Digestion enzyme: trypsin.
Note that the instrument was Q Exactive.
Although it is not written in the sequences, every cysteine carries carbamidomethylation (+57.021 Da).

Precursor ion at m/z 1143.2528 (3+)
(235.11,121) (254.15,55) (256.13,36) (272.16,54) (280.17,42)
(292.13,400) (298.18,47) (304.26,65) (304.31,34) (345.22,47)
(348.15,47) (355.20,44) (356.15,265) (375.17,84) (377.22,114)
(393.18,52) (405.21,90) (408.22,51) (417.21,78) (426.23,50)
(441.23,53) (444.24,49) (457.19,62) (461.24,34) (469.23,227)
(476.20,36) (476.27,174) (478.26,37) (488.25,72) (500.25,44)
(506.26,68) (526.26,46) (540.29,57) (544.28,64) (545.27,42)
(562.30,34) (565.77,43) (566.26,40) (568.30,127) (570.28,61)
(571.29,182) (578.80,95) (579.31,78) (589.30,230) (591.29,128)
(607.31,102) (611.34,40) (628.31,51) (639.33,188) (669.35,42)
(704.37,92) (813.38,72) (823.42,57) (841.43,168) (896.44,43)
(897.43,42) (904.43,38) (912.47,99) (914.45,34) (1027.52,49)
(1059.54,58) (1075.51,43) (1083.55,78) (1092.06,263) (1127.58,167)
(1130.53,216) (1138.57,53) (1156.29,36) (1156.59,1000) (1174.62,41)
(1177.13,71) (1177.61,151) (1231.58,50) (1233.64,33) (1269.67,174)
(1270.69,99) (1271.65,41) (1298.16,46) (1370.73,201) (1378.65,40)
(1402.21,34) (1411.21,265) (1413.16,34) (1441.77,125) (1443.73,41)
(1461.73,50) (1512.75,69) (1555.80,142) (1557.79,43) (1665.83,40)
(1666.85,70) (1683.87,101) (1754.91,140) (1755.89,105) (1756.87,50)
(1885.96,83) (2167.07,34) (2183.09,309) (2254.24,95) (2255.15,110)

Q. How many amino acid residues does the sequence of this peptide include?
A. 32 residues.

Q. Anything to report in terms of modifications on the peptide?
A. Negative.

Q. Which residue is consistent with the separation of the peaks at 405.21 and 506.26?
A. With a residue mass of 101.05, threonine (T) matches the gap of 101.05.

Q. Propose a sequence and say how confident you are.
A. AYGLTTPEEIVAPSLMAQNATLPFAHIDMLGR (very strong)

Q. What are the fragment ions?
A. 235.11: b2+; 254.15: internal GLT-H2O; 256.13: internal APS; 272.16: internal GLT; 280.17: internal PSL-H2O; 292.13: b3+; 298.18: internal PSL; 345.22: y3+; 355.20: internal VAPS; 356.15: internal PEE; 377.22: a4+; 405.21: b4+; 457.19: internal TPEE; 469.23: internal PEEI; 476.27: y4+; 478.26: a5+; 488.25: b5-H2O+; 500.25: internal PSLMA; 506.26: b5+; 568.30: internal PEEIV; 570.28: y10-NH3++; 578.80: y10++; 589.30: b6-H2O+; 591.29: y5+; 607.31: b6+; 628.31: internal PSLMAQ; 639.33: internal PEEIVA; 704.37: b7+; 823.42: y7-H2O+; 841.43: y7+; 912.47: y8+; 1059.54: y9+; 1075.51: b10+; 1083.55: y20-NH3++; 1092.06: y20++; 1127.58: y21++; 1138.57: y10-H2O+; 1156.59: y10+; 1174.62: b11+; 1177.13: y22++; 1233.64: y23++; 1269.67: y11+; 1298.16: y24++; 1370.73: y12+; 1402.21: y26-H2O++; 1411.21: y26++; 1441.77: y13+; 1461.73: y27++; 1555.80: y14+; 1665.83: y15-H2O+; 1666.85: y15-NH3+; 1683.87: y15+; 1754.91: y16+; 1885.96: y17+; 2183.09: y20+; 2255.15: b22-NH3+

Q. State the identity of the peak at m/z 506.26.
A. The peak at m/z 506.26 is assigned to b5+, which represents the first 5 residues (AYGLT), charge 1+.

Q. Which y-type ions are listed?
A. y3, y4, y5, y7, y8, y9, y10, y11, y12, y13, y14, y15, y16, y17, y20, y21, y22, y23, y24, y26 and y27.

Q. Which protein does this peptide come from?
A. NAD/NADP octopine/nopaline dehydrogenase, alpha-helical domain-containing protein (TGGT1_290200, S7VXT3), residues 401 to 432.

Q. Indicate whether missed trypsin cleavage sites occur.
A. Count: 0.